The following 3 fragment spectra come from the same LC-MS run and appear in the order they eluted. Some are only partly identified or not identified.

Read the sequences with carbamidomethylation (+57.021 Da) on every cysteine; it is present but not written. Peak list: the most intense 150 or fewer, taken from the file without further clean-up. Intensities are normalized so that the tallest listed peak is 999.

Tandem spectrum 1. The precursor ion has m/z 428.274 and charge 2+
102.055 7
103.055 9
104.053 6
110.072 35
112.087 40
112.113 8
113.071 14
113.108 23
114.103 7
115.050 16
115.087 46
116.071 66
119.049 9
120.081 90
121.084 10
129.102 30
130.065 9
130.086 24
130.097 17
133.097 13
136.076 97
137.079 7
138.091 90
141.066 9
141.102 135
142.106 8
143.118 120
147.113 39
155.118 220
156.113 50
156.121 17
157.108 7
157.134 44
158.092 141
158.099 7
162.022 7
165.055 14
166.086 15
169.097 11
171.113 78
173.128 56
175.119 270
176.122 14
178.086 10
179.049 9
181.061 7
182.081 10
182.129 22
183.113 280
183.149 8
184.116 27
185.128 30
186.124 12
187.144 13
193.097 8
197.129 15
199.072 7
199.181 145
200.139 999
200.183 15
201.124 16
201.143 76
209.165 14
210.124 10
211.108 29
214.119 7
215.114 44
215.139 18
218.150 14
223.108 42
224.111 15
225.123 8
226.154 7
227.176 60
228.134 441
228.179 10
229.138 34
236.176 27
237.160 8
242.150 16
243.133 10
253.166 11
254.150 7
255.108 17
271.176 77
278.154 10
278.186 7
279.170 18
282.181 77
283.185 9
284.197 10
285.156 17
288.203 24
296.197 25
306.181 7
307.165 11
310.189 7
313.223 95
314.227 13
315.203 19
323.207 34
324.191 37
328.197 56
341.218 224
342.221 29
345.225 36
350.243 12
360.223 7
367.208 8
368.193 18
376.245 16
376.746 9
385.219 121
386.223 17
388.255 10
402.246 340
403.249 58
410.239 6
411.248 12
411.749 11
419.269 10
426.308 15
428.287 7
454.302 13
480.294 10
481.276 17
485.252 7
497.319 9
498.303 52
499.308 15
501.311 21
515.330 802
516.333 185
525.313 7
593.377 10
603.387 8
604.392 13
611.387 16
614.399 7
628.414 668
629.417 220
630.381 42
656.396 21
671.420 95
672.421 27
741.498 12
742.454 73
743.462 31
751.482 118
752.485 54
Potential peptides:
1. NLILGGIR	very high, 98%
Identified fragments:
175.119 y(1)
288.203 y(2)
345.225 y(3)
402.246 y(4)
515.330 y(5)
628.414 y(6)
741.498 y(7)
228.134 b(2)
341.218 b(3)
454.302 b(4)
157.108 y(1)-H2O
158.092 y(1)-NH3
271.176 y(2)-NH3
328.197 y(3)-NH3
385.219 y(4)-NH3
498.303 y(5)-NH3
611.387 y(6)-NH3
210.124 b(2)-H2O
211.108 b(2)-NH3
323.207 b(3)-H2O
324.191 b(3)-NH3
200.139 a(2)
313.223 a(3)
426.308 a(4)
419.269 p-H2O²⁺
115.050 internal-GG
143.118 internal-LG-CO
171.113 internal-LG
199.181 internal-LI-CO
227.176 internal-LI
284.197 internal-ILG
112.087 imm. R-NH3
176.122 y(1) iso1
200.183 internal-LI-CO iso1
201.143 a(2) iso1
228.179 internal-LI iso1
229.138 b(2) iso1
314.227 a(3) iso1
342.221 b(3) iso1
386.223 y(4)-NH3 iso1
403.249 y(4) iso1
499.308 y(5)-NH3 iso1
516.333 y(5) iso1
629.417 y(6) iso1

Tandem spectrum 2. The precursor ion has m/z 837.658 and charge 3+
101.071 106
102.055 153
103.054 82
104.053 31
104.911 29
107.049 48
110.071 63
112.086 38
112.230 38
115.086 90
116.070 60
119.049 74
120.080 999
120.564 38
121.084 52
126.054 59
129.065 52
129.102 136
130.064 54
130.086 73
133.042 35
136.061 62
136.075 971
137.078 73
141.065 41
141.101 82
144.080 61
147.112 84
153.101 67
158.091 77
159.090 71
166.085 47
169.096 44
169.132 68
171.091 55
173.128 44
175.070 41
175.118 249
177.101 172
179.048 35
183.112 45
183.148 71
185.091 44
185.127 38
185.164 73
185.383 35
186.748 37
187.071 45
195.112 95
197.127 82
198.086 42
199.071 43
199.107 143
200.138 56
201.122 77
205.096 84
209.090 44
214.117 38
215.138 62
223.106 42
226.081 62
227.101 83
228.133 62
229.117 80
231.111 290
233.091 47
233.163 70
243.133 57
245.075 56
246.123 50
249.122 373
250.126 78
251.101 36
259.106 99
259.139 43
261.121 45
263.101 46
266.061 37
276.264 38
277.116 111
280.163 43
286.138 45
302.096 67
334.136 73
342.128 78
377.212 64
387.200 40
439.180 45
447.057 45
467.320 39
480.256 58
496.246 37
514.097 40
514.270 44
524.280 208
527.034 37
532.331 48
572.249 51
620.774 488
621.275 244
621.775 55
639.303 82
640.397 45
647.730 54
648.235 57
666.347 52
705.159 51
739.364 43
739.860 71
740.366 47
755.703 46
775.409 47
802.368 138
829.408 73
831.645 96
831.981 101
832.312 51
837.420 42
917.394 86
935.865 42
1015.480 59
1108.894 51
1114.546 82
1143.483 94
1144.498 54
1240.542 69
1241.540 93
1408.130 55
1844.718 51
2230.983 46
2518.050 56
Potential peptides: unknown

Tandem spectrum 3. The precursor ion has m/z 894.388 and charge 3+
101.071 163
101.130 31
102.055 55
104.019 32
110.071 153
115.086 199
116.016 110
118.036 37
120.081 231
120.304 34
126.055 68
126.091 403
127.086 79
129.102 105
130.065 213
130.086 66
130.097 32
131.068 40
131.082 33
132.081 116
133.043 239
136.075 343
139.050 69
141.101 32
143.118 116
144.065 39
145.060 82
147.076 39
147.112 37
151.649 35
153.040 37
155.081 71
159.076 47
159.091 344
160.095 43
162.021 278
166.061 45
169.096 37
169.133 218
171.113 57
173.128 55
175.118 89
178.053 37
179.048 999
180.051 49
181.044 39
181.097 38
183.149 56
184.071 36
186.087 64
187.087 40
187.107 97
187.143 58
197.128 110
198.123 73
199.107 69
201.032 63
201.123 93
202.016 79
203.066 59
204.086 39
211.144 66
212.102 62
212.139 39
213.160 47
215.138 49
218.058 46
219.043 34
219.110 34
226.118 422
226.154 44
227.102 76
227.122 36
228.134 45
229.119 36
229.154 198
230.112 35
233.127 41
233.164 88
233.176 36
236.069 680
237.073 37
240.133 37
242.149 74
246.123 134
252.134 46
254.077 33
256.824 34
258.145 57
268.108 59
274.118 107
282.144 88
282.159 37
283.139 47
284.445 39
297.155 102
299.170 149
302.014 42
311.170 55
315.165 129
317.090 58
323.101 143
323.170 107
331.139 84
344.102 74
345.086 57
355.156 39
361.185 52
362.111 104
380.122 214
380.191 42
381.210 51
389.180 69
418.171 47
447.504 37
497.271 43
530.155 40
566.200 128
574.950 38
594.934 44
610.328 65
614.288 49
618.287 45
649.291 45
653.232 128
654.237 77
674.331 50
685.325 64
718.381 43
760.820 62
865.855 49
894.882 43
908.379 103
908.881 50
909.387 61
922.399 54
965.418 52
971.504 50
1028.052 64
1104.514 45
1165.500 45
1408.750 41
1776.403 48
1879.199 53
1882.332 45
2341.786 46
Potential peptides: no confident match

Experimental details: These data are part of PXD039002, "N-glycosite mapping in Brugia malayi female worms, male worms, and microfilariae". The sample was sourced from Brugia malayi. The study maps N-linked glycosylation sites across the proteome of the filarial parasite Brugia malayi at three host stages: adult female worms, adult male worms and microfilariae. Tryptic peptides were deglycosylated with PNGase F in 18O water, either without enrichment (total) or after Fbs1-GYR enrichment of N-glycopeptides. Each stage sample was a pooled lysate analysed in technical triplicate. The sample: material: microfilariae; time: microfilariae; treatment: PNGase F deglycosylation in 18O water; extract: total tryptic peptides (no enrichment). Protease used: trypsin. Tandem mass spectra were obtained on Q Exactive by means of HCD fragmentation.